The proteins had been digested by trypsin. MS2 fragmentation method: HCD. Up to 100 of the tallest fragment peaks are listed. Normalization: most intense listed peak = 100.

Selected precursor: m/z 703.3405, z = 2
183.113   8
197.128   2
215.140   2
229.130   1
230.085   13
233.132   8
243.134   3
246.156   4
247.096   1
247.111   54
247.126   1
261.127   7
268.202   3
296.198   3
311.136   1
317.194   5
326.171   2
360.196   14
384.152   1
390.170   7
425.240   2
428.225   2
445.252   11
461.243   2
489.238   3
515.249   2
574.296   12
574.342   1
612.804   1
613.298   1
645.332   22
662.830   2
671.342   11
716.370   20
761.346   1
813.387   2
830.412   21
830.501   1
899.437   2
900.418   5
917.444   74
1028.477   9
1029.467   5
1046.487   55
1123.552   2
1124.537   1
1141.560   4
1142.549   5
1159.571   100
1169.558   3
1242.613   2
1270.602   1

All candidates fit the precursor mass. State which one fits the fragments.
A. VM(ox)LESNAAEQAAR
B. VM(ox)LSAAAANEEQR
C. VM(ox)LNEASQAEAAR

Answer: A (VM(ox)LESNAAEQAAR).

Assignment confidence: 0.99
Interpreted peaks:
- b2-CH4SO, 183.113
- internal-LE-CO, 215.140
- y2-NH3, 229.130
- internal-M(ox)L-CO, 233.132
- internal-LE, 243.134
- y2, 246.156
- b2, 247.111
- internal-M(ox)L, 261.127
- b3-CH4SO, 296.198
- y3, 317.194
- b3, 360.196
- internal-M(ox)LE, 390.170
- b4-CH4SO, 425.240
- y4-NH3, 428.225
- y4, 445.252
- a4, 461.243
- b4, 489.238
- y5, 574.296
- y6, 645.332
- precursor-CH4SO++, 671.342
- y7, 716.370
- b7, 761.346
- y8-NH3, 813.387
- y8, 830.412
- y9-H2O, 899.437
- y9-NH3, 900.418
- y9, 917.444
- y10-H2O, 1028.477
- y10-NH3, 1029.467
- y10, 1046.487
- y11-H2O, 1141.560
- y11-NH3, 1142.549
- y11, 1159.571
- y12-CH4SO, 1242.613